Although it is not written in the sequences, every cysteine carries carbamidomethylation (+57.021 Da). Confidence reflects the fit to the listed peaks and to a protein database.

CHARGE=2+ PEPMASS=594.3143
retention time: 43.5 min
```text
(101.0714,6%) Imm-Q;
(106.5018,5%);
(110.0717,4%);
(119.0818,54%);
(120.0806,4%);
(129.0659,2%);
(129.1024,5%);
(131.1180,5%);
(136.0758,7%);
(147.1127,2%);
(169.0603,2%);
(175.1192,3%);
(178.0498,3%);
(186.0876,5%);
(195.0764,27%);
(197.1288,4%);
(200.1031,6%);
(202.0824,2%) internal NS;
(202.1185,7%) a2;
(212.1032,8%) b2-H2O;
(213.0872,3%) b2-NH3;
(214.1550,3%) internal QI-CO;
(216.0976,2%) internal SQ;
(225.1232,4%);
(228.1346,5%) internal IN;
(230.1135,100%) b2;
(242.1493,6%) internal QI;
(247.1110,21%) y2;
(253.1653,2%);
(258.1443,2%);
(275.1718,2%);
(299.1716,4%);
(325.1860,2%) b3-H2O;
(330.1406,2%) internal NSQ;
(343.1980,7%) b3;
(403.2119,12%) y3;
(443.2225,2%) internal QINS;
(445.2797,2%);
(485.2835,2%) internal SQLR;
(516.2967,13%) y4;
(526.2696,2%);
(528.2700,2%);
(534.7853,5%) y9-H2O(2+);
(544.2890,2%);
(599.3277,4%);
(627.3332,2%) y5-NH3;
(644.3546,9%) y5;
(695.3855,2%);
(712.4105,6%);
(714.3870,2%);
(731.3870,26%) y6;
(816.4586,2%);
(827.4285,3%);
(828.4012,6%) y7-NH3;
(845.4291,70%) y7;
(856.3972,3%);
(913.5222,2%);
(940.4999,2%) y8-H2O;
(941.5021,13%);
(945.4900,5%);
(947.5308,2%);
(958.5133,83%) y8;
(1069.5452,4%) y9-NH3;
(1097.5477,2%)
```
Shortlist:
1) TQINSQLRPM 99%
Calculated monoisotopic mass: 1186.6128 Da; Precursor error: +1.0 ppm; Cleavages seen: 7 of 9; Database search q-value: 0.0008; From protein: Laminin subunit gamma-2 (LAMC2, Q13753); Observed mass: 1186.614 Da; Order not fixed by the main ion series: T1-Q2, P9-M10

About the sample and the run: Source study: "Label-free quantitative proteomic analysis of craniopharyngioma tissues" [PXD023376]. The biological source of the sample is Homo sapiens. Label-free proteomic comparison of the two craniopharyngioma subtypes, adamantinomatous (ACP) and papillary (PCP), using frozen tumor tissue. Six ACP and six PCP tumors were each analysed by single-run LC-MS/MS to find subtype-associated protein changes. The proteins were cleaved with trypsin. Run on Q Exactive Plus, fragmented with HCD.